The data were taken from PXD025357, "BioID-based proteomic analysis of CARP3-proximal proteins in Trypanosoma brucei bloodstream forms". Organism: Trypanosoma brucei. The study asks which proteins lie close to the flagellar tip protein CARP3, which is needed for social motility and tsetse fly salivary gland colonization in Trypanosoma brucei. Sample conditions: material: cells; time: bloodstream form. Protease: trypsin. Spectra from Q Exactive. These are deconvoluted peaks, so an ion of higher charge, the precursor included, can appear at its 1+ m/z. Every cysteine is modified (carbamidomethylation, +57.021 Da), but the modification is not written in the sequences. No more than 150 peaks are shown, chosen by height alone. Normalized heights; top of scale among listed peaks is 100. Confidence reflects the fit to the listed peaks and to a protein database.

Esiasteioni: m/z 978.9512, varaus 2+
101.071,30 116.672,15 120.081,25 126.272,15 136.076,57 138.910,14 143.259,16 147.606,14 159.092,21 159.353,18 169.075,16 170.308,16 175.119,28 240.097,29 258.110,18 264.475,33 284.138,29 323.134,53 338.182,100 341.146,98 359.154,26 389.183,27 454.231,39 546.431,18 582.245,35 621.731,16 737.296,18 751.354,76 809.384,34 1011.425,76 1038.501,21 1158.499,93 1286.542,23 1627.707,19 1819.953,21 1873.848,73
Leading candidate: EQTLAQQFSDQVEDYR (prob. 99%)
Modified residues: none
Elemental formula: C83H125N23O32
Mass error: +0.9 ppm
Bond coverage: 9 of 15
Source protein: Intraflagellar transport protein 57/55 (Tb10.26.0670, Q389K8)
Fragment assignments: 101.071 [Imm-Q]; 120.081 [Imm-F]; 136.076 [Imm-Y]; 175.119 [y1]; 240.097 [b2-H2O]; 258.110 [b2]; 338.182 [y2]; 341.146 [b3-H2O]; 359.154 [b3]; 454.231 [b4-H2O]; 582.245 [y4]; 809.384 [y6]; 1011.425 [y8]; 1158.499 [y9]; 1286.542 [y10]